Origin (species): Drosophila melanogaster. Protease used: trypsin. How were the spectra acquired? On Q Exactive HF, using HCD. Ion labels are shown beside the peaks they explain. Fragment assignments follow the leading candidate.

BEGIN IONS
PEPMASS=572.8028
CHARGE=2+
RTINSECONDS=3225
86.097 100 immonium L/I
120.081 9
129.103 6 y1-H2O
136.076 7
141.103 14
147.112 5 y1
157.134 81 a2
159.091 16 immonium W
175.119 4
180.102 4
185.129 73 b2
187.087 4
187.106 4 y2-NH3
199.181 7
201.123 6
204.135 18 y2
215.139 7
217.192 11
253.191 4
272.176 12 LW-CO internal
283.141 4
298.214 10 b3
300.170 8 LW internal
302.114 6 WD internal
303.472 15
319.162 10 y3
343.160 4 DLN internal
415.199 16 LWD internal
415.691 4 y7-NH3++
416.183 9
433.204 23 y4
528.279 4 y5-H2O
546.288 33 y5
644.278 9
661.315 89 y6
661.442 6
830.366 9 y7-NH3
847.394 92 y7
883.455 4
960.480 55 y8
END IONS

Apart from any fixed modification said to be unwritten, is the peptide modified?
No modification to report.

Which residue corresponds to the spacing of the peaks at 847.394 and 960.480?
The gap amounts to 113.086; the matching residue is leucine or isoleucine (L/I) at residue mass 113.084.

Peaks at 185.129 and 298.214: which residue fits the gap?
The step is 113.085; leucine or isoleucine (L/I) has residue mass 113.084 and matches it.

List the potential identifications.
ALLWDLNDGK
Probability: 99%

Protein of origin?
Small ribosomal subunit protein RACK1 (Rack1, O18640), residues 217 to 226.

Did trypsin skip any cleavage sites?
Missed sites: 0.

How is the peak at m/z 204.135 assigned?
The peak at m/z 204.135 comes from y2, that is, the last 2 residues (GK), charge 1+.

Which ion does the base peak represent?
The signal at m/z 86.097 corresponds to immonium L/I, namely the immonium ion of leucine or isoleucine.